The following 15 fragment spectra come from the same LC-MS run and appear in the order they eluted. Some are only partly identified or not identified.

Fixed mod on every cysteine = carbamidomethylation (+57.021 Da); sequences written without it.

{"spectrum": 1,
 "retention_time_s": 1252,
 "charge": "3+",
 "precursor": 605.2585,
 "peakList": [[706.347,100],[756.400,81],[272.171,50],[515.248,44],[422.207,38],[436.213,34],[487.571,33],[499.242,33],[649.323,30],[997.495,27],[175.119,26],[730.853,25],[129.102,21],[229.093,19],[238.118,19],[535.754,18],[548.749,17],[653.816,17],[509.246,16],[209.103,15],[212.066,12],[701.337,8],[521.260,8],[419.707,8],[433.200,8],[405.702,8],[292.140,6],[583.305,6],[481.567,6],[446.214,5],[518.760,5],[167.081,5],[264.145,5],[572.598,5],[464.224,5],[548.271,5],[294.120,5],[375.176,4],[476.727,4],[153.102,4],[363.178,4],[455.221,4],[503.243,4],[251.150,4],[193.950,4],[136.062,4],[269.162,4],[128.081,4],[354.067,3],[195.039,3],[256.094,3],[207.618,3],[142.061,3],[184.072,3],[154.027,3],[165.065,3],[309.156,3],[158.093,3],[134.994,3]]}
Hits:
1. GDT[Phospho]PGHATPGHGGATSSAR, probable, 90%
Mass error: -0.2 ppm | Bond coverage: 8 of 18 | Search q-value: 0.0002
Annotated peaks:
m/z 158.09: y_1-NH3+
m/z 175.12: y_1+
m/z 256.09: b_3-H3PO4+
m/z 292.14: internal PGH
m/z 354.07: b_3+
m/z 363.18: internal PGHA
m/z 422.21: y_9++
m/z 464.22: internal PGHAT
m/z 487.57: y_16+++
m/z 499.24: y_11++
m/z 521.26: y_5+
m/z 572.60: p-H3PO4+++
m/z 649.32: y_7+
m/z 653.82: y_14++
m/z 706.35: y_8+
m/z 730.85: y_16++

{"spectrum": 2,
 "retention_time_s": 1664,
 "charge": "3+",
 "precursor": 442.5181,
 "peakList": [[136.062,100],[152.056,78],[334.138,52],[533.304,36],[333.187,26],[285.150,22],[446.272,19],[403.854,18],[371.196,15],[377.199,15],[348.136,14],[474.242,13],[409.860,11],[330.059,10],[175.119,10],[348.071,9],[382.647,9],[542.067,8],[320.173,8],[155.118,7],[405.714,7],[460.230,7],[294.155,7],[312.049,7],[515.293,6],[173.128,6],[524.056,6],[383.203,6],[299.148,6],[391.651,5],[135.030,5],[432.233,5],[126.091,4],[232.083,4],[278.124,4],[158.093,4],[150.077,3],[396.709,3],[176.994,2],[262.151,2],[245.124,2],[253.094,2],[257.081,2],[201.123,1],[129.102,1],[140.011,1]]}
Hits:
1. S[Phospho]LHS[Phospho]AHSLASR, secure, 99%
Mass error: -0.1 ppm | Bond coverage: 5 of 10
Annotated peaks:
m/z 140.01: a_1+
m/z 158.09: y_1-NH3+
m/z 175.12: y_1+
m/z 245.12: y_2-NH3+
m/z 253.09: a_2+
m/z 262.15: y_2+
m/z 320.17: b_3-H3PO4+
m/z 333.19: y_3+
m/z 348.14: b_6-H3PO4++
m/z 391.65: b_7-H3PO4++
m/z 405.71: y_8-H3PO4++
m/z 409.86: p-H3PO4+++
m/z 446.27: y_4+
m/z 474.24: y_9-H3PO4++
m/z 515.29: y_5-H2O+
m/z 533.30: y_5+

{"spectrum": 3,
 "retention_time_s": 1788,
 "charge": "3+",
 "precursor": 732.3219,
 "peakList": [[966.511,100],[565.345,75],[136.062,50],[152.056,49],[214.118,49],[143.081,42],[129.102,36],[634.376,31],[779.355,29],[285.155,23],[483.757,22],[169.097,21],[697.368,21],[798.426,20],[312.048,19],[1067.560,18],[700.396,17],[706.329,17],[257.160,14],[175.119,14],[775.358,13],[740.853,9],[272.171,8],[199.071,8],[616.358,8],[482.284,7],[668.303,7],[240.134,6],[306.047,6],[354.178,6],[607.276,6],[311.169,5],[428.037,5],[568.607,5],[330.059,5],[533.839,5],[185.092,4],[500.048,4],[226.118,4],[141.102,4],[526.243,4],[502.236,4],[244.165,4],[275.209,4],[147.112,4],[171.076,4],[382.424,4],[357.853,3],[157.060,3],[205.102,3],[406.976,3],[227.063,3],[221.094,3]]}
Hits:
1. AAAAASSSS[Phospho]PSCTPATSQGHLR, probable, 85%
2. AAAAAS[Phospho]SSSPSCTPATSQGHLR, outside chance, 5%
Mass error: -1.6 ppm | Bond coverage: 10 of 21
Annotated peaks (top candidate):
m/z 141.10: internal PA-CO
m/z 143.08: b_2+
m/z 169.10: internal PA
m/z 175.12: y_1+
m/z 185.09: internal PS
m/z 214.12: b_3+
m/z 257.16: a_4+
m/z 285.16: b_4+
m/z 482.28: y_4+
m/z 483.76: y_9++
m/z 697.37: y_6+
m/z 706.33: y_13++
m/z 740.85: y_14-H3PO4++
m/z 798.43: y_7+
m/z 966.51: y_9+
m/z 1067.56: y_10+

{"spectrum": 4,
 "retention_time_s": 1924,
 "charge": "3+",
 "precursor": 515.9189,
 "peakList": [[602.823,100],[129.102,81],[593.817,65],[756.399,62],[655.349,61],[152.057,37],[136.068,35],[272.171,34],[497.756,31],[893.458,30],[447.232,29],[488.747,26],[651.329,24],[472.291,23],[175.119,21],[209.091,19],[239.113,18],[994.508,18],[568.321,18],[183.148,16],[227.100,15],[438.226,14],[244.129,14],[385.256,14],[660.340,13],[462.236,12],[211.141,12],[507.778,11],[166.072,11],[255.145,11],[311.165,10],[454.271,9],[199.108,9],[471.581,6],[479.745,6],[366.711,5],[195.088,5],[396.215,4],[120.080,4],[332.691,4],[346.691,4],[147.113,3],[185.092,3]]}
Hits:
1. KDPLTHTS[Phospho]NSLPR, probable, 90%
2. KDPLTHT[Phospho]SNSLPR, outside chance, 5%
Mass error: +0.0 ppm | Bond coverage: 7 of 12
Annotated peaks (top candidate):
m/z 175.12: y_1+
m/z 227.10: b_2-NH3+
m/z 239.11: internal TH
m/z 244.13: b_2+
m/z 255.15: y_2-NH3+
m/z 272.17: y_2+
m/z 346.69: b_6++
m/z 385.26: y_3+
m/z 447.23: y_8-H3PO4++
m/z 454.27: b_4+
m/z 472.29: y_4+
m/z 488.75: b_9-H3PO4++
m/z 497.76: y_9-H3PO4++
m/z 568.32: y_5-H2O+
m/z 602.82: y_11-H3PO4++
m/z 655.35: y_6-H3PO4+
m/z 660.34: y_12-H3PO4++
m/z 756.40: y_7-H3PO4+
m/z 893.46: y_8-H3PO4+
m/z 994.51: y_9-H3PO4+

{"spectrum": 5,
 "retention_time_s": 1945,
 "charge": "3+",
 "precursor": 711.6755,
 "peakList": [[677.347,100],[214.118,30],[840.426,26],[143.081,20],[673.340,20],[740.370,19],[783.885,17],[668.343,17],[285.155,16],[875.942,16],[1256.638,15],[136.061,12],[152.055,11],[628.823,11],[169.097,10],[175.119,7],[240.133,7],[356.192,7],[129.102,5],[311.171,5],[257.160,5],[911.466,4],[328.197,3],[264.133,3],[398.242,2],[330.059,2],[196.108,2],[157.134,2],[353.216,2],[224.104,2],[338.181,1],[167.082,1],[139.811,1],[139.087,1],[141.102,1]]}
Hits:
1. AAAAALSGS[Phospho]PPQTEKPTHYR, probable, 95%
Mass error: -0.2 ppm | Bond coverage: 9 of 19
Annotated peaks:
m/z 143.08: b_2+
m/z 175.12: y_1+
m/z 196.11: b_3-H2O+
m/z 214.12: b_3+
m/z 257.16: a_4+
m/z 285.16: b_4+
m/z 328.20: a_5+
m/z 338.18: y_2+
m/z 356.19: b_5+
m/z 628.82: y_10++
m/z 668.34: y_11-H2O++
m/z 673.34: y_5+
m/z 677.35: y_11++
m/z 740.37: y_13-H3PO4++
m/z 783.89: y_14-H3PO4++
m/z 840.43: y_15-H3PO4++
m/z 875.94: y_16-H3PO4++
m/z 911.47: y_17-H3PO4++
m/z 1256.64: y_10+

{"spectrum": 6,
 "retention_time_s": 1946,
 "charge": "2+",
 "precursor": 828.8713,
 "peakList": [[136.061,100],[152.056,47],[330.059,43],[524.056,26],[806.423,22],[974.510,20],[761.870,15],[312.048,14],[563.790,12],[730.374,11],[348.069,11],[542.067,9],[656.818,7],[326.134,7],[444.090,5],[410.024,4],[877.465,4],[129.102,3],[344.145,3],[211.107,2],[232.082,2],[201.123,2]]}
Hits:
1. EVDATS[Phospho]PAPSTSSTVK, favoured, 70%
2. EVDAT[Phospho]SPAPSTSSTVK, outside chance, 15%
Annotated peaks (top candidate):
m/z 129.10: y_1-H2O+
m/z 201.12: a_2+
m/z 211.11: b_2-H2O+
m/z 326.13: b_3-H2O+
m/z 344.15: b_3+
m/z 806.42: y_8+
m/z 877.47: y_9+
m/z 974.51: y_10+

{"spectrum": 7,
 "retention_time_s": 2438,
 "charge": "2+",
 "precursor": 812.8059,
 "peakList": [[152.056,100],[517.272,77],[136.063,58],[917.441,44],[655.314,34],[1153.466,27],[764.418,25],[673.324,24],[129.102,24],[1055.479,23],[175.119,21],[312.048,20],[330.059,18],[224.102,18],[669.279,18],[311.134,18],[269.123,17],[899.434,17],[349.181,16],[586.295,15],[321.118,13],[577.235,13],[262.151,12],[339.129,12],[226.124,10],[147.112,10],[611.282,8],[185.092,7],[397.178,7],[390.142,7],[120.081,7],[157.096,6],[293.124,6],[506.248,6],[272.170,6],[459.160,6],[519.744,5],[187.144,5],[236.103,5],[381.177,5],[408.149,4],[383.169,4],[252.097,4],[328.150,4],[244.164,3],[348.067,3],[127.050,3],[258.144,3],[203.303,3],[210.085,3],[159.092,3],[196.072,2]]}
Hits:
1. NGPSSS[Phospho]PFSS[Phospho]PASSR, uncertain, 55%
2. NGPSS[Phospho]SPFSS[Phospho]PASSR, outside chance, 20%
3. NGPS[Phospho]SSPFSS[Phospho]PASSR, outside chance, 15%
Annotated peaks (top candidate):
m/z 120.08: imm. F
m/z 175.12: y_1+
m/z 252.10: b_3-NH3+
m/z 262.15: y_2+
m/z 269.12: b_3+
m/z 339.13: b_4-NH3+
m/z 349.18: y_3+
m/z 517.27: y_5+
m/z 586.30: y_6-H3PO4+
m/z 673.32: y_7-H3PO4+
m/z 917.44: y_9-H3PO4+

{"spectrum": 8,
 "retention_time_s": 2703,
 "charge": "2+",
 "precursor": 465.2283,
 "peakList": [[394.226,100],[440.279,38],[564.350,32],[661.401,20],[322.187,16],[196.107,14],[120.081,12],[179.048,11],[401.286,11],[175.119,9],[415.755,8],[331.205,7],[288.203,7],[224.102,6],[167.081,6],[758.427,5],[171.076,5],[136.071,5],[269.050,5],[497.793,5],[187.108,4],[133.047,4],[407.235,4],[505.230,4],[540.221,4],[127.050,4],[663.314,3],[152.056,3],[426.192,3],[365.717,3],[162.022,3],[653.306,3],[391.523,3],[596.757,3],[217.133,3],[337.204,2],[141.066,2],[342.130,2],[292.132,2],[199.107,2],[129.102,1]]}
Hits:
1. TS[Phospho]PYILR, probable, 95%
Mass error: +0.1 ppm | Bond coverage: 5 of 6
Annotated peaks:
m/z 171.08: b_2-H3PO4+
m/z 175.12: y_1+
m/z 269.05: b_2+
m/z 288.20: y_2+
m/z 331.21: y_5++
m/z 365.72: y_6-H3PO4++
m/z 401.29: y_3+
m/z 564.35: y_4+
m/z 661.40: y_5+

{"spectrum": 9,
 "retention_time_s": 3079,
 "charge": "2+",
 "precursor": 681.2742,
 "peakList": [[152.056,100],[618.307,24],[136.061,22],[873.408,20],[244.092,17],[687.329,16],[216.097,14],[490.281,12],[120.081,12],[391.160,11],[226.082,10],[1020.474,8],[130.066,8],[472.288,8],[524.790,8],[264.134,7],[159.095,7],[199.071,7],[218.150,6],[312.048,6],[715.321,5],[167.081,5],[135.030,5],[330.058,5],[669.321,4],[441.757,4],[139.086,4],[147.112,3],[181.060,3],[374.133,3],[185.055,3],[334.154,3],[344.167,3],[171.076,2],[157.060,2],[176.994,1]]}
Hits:
1. NEFWS[Phospho]PSSEAK, secure, 99%
Mass error: +0.1 ppm | Bond coverage: 5 of 10 | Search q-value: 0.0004
Annotated peaks:
m/z 120.08: imm. F
m/z 147.11: y_1+
m/z 216.10: a_2+
m/z 218.15: y_2+
m/z 226.08: b_2-H2O+
m/z 244.09: b_2+
m/z 344.17: y_7-H3PO4++
m/z 374.13: b_3-NH3+
m/z 391.16: b_3+
m/z 618.31: y_6+
m/z 687.33: y_7-H3PO4+
m/z 873.41: y_8-H3PO4+
m/z 1020.47: y_9-H3PO4+

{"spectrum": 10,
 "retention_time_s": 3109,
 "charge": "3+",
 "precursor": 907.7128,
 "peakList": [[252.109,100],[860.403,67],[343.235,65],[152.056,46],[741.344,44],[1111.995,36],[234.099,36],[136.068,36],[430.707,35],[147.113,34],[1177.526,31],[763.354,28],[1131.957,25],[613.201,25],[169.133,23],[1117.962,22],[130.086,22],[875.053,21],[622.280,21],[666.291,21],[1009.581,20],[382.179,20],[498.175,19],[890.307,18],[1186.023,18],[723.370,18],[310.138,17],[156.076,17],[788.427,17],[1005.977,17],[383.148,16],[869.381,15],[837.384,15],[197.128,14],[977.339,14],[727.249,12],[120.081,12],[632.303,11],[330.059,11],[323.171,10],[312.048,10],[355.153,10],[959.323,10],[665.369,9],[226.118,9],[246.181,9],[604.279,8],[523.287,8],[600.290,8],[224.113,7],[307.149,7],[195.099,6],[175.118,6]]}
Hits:
1. GGHMDDGGYSMNFNMSSS[Phospho]RGPLPVK, outside chance, 35%
2. GGHMDDGGYSMNFNMSS[Phospho]SRGPLPVK, outside chance, 30%
3. GGHMDDGGYSMNFNMS[Phospho]SSRGPLPVK, outside chance, 25%
Annotated peaks (top candidate):
m/z 120.08: imm. F
m/z 130.09: y_1-NH3+
m/z 147.11: y_1+
m/z 169.13: internal PV-CO
m/z 197.13: internal PV
m/z 224.11: a_3+
m/z 234.10: b_3-H2O+
m/z 246.18: y_2+
m/z 252.11: b_3+
m/z 343.24: y_3+
m/z 355.15: a_4+
m/z 383.15: b_4+
m/z 498.18: b_5+
m/z 613.20: b_6+
m/z 727.25: b_8+
m/z 741.34: y_13-H2O++
m/z 875.05: p-H3PO4+++
m/z 890.31: b_9+
m/z 959.32: b_10-H2O+
m/z 977.34: b_10+
m/z 1005.98: y_19-H3PO4++
m/z 1009.58: y_10-H3PO4+

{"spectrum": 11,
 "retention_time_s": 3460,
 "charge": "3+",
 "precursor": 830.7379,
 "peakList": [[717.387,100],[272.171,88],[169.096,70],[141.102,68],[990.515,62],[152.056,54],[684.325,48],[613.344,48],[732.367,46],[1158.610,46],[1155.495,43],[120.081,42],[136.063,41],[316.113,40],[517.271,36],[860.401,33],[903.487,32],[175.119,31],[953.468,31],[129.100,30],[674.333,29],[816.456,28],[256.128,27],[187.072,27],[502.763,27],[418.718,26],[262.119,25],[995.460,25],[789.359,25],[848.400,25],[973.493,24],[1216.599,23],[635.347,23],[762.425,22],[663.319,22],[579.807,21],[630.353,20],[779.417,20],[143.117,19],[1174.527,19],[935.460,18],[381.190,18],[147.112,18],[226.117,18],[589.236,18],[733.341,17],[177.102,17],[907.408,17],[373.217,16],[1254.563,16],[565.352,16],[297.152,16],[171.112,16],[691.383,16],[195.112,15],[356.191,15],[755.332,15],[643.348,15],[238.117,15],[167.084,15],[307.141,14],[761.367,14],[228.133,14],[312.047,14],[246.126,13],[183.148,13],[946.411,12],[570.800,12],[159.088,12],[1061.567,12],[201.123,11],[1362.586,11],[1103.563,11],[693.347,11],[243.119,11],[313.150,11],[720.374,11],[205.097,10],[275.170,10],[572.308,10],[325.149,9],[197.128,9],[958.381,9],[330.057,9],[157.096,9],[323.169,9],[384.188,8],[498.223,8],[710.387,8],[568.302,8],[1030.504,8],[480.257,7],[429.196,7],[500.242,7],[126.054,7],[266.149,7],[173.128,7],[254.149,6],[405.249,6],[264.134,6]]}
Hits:
1. APPPLSFSSS[Phospho]PPSPASSVSLNQGAK, uncertain, 40%
2. APPPLSFS[Phospho]SSPPSPASSVSLNQGAK, outside chance, 25%
3. APPPLSFSS[Phospho]SPPSPASSVSLNQGAK, outside chance, 15%
4. APPPLS[Phospho]FSSSPPSPASSVSLNQGAK, outside chance, 10%
Annotated peaks (top candidate):
m/z 120.08: imm. F
m/z 129.10: y_1-H2O+
m/z 141.10: a_2+
m/z 147.11: y_1+
m/z 169.10: b_2+
m/z 201.12: y_2-NH3+
m/z 238.12: internal SPA-H2O
m/z 256.13: internal SPA
m/z 266.15: b_3+
m/z 275.17: y_3+
m/z 356.19: internal LNQ
m/z 405.25: internal PPPL
m/z 500.24: y_5-NH3+
m/z 517.27: y_5+
m/z 570.80: y_12-H2O++
m/z 579.81: y_12++
m/z 630.35: y_6+
m/z 710.39: b_7+
m/z 717.39: y_7+
m/z 720.37: y_15++
m/z 816.46: y_8+
m/z 903.49: y_9+
m/z 953.47: b_10-H3PO4+
m/z 973.49: y_10-NH3+
m/z 990.52: y_10+
m/z 1158.61: y_12+

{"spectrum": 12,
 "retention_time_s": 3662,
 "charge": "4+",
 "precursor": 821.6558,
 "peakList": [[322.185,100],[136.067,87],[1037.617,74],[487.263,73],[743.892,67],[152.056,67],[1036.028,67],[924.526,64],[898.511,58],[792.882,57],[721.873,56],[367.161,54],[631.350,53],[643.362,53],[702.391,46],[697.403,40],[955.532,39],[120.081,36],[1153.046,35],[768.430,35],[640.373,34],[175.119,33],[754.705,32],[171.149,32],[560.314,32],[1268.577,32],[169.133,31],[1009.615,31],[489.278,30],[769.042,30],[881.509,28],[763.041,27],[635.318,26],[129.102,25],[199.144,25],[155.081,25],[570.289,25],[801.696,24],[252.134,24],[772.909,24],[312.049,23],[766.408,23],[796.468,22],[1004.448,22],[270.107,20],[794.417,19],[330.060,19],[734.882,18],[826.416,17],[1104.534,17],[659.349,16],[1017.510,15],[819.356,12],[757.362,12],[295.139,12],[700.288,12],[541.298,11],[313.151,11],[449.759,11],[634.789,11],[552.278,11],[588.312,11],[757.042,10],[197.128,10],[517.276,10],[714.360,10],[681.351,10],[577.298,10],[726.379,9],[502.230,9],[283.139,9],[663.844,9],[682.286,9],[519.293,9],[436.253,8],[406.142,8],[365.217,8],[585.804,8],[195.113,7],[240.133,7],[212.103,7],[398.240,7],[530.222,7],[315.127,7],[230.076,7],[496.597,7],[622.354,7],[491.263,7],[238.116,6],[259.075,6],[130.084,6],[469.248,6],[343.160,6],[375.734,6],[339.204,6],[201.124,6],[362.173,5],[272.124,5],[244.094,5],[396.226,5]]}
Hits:
1. RVVLGDGVQLPPGDY[Phospho]STTPGGTLFSTTPGGTR, uncertain, 45%
2. RVVLGDGVQLPPGDYSTT[Phospho]PGGTLFSTTPGGTR, outside chance, 15%
3. RVVLGDGVQLPPGDYSTTPGGTLFS[Phospho]TTPGGTR, outside chance, 5%
4. something else, outside chance, 35%
Annotated peaks (top candidate):
m/z 120.08: b_2-NH3++
m/z 175.12: y_1+
m/z 469.25: y_5-H2O+
m/z 487.26: y_5+
m/z 570.29: y_6-H2O+
m/z 588.31: y_6+
m/z 640.37: b_6+
m/z 697.40: b_7+
m/z 702.39: b_14++
m/z 796.47: b_8+
m/z 924.53: b_9+
m/z 1009.62: a_10+
m/z 1037.62: b_10+

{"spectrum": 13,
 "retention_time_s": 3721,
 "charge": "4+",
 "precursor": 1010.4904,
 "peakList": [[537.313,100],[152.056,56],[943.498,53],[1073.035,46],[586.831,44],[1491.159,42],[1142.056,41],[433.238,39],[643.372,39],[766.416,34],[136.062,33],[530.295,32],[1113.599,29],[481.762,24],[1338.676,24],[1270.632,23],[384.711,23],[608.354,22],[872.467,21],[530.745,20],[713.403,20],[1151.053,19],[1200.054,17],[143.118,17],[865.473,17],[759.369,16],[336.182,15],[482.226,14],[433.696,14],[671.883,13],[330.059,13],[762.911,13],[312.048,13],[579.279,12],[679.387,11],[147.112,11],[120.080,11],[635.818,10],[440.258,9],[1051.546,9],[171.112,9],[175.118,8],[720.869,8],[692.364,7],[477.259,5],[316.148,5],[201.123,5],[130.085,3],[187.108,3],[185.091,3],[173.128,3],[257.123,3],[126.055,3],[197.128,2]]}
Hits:
1. GS[Phospho]PPRPPPPPPLLGTVSS[Phospho]PSSSPTHLWTGEVSAAPPPAR, favoured, 75%
2. GS[Phospho]PPRPPPPPPLLGTVS[Phospho]SPSSSPTHLWTGEVSAAPPPAR, outside chance, 10%
3. GS[Phospho]PPRPPPPPPLLGTVSSPSSS[Phospho]PTHLWTGEVSAAPPPAR, outside chance, 5%
Annotated peaks (top candidate):
m/z 143.12: internal LG-CO
m/z 171.11: internal LG
m/z 173.13: internal TV-CO
m/z 175.12: y_1+
m/z 185.09: internal PS
m/z 187.11: internal VS
m/z 201.12: internal TV
m/z 316.15: internal EVS
m/z 336.18: b_7-H3PO4++
m/z 384.71: b_8-H3PO4++
m/z 433.24: b_9-H3PO4++
m/z 433.70: b_8++
m/z 440.26: y_4+
m/z 477.26: b_5-H3PO4+
m/z 481.76: b_10-H3PO4++
m/z 482.23: b_9++
m/z 530.30: b_11-H3PO4++
m/z 530.75: b_10++
m/z 537.31: y_5+
m/z 579.28: b_11++
m/z 586.83: b_12-H3PO4++
m/z 608.35: y_6+
m/z 635.82: b_12++
m/z 643.37: b_13-H3PO4++
m/z 671.88: b_14-H3PO4++
m/z 679.39: y_7+
m/z 692.36: b_13++
m/z 720.87: b_14++
m/z 766.42: y_8+
m/z 865.47: y_9+
m/z 1051.55: y_11+
m/z 1073.04: y_21++
m/z 1151.05: y_23-H3PO4++
m/z 1200.05: y_23++
m/z 1270.63: b_12+
m/z 1338.68: y_13+

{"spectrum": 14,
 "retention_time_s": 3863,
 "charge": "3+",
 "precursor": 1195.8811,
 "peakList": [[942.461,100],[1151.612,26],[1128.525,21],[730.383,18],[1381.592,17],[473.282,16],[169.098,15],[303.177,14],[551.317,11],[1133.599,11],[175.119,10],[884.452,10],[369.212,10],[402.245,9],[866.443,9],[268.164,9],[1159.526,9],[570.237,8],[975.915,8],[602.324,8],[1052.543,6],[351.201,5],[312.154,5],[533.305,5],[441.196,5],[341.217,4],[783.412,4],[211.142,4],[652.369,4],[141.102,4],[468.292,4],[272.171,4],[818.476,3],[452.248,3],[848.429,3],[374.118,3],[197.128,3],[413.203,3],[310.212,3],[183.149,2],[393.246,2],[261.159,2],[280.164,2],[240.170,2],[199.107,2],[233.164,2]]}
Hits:
1. GPSPLVTMTPAVPAVT[Phospho]PVDEESSDGEPDQEAVQR, outside chance, 35%
2. GPSPLVTMTPAVPAVTPVDEES[Phospho]SDGEPDQEAVQR, outside chance, 30%
3. GPSPLVTMTPAVPAVTPVDEESS[Phospho]DGEPDQEAVQR, outside chance, 25%
Annotated peaks (top candidate):
m/z 141.10: internal PA-CO
m/z 169.10: internal PA
m/z 175.12: y_1+
m/z 183.15: internal PL-CO
m/z 197.13: internal VP
m/z 199.11: internal TP
m/z 211.14: internal PL
m/z 268.16: internal PAV
m/z 303.18: y_2+
m/z 310.21: internal PLV
m/z 312.15: internal PVD
m/z 369.21: internal TPAV
m/z 374.12: internal DEE
m/z 402.25: y_3+
m/z 441.20: internal PVDE
m/z 452.25: b_5+
m/z 473.28: y_4+
m/z 533.31: b_6-H2O+
m/z 551.32: b_6+
m/z 570.24: internal PVDEE
m/z 602.32: y_5+
m/z 652.37: b_7+
m/z 730.38: y_6+
m/z 783.41: b_8+
m/z 866.44: b_9-H2O+
m/z 884.45: b_9+
m/z 942.46: y_8+
m/z 1052.54: b_11+
m/z 1128.53: y_10+
m/z 1133.60: b_12-H2O+
m/z 1151.61: b_12+

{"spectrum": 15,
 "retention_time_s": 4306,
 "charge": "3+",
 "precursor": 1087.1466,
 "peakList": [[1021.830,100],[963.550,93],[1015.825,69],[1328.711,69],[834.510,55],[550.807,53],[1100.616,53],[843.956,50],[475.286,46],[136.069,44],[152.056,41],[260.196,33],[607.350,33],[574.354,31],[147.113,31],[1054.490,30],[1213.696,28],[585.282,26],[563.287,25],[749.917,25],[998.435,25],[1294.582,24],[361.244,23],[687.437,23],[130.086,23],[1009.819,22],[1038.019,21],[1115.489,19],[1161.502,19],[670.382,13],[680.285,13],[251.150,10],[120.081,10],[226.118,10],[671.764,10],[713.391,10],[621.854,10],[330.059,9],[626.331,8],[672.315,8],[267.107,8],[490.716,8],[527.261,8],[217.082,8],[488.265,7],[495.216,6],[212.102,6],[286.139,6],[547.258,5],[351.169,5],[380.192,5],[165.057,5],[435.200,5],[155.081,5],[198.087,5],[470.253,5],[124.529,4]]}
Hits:
1. MLS[Phospho]RDSS[Phospho]QEYTDSTGIDLHEFLVNTLK, outside chance, 25%
2. MLS[Phospho]RDSSQEY[Phospho]TDSTGIDLHEFLVNTLK, outside chance, 25%
3. MLSRDS[Phospho]SQEY[Phospho]TDSTGIDLHEFLVNTLK, outside chance, 10%
4. MLSRDS[Phospho]S[Phospho]QEYTDSTGIDLHEFLVNTLK, outside chance, 10%
5. something else, outside chance, 30%
Annotated peaks (top candidate):
m/z 120.08: imm. F
m/z 130.09: y_1-NH3+
m/z 147.11: y_1+
m/z 217.08: internal TD
m/z 251.15: internal LH
m/z 260.20: y_2+
m/z 267.11: internal HE
m/z 286.14: internal GID
m/z 361.24: y_3+
m/z 380.19: internal LHE
m/z 470.25: b_4-H3PO4+
m/z 475.29: y_4+
m/z 495.22: internal DLHE
m/z 527.26: internal LHEF
m/z 550.81: y_9++
m/z 574.35: y_5+
m/z 585.28: b_5-H3PO4+
m/z 607.35: y_10++
m/z 672.32: b_6-H3PO4+
m/z 687.44: y_6+
m/z 749.92: y_13++
m/z 834.51: y_7+
m/z 843.96: y_15++
m/z 963.55: y_8+
m/z 1054.49: p-H3PO4+++
m/z 1100.62: y_9+
m/z 1213.70: y_10+
m/z 1328.71: y_11+

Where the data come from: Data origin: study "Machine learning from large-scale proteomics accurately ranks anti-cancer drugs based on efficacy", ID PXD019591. Organism(s): Homo sapiens. The sample: material: cancer cell line. Digestion of the proteins employed trypsin. Mass spectrometer: Q Exactive Plus.